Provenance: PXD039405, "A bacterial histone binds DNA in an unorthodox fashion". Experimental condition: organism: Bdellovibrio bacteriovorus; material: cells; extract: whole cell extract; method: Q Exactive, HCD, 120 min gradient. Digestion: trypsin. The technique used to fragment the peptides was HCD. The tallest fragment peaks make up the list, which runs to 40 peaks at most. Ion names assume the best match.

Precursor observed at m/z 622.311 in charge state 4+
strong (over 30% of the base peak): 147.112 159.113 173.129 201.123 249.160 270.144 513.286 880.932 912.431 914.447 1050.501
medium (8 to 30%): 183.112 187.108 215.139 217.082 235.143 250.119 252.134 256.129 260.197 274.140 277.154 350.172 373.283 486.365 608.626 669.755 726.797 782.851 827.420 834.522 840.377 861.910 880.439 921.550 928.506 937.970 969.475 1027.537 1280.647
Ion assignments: 147.112 = y1; 173.129 = a2; 183.112 = b2-H2O; 201.123 = b2; 256.129 = internal SSV-H2O; 260.197 = y2; 270.144 = b3-H2O; 274.140 = internal SSV; 350.172 = internal SVY; 373.283 = y3; 486.365 = y4; 608.626 = y16+++; 834.522 = y7; 861.910 = y15++; 880.439 = y16-CH4SO++; 912.431 = y16++; 921.550 = y8; 1050.501 = y18++; 1280.647 = y11
Sequence: LSSVYLTGTM[+15.9949]HDEDSPNHLILK
Estimated probability: 0.99
Matched intensity: 45%
Backbone bonds with an ion: 11 of 21
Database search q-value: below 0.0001
Residues whose order the peaks leave open: L1-S2, S3-V4, Y5-L6, G8-H11, D12-D14, P16-H18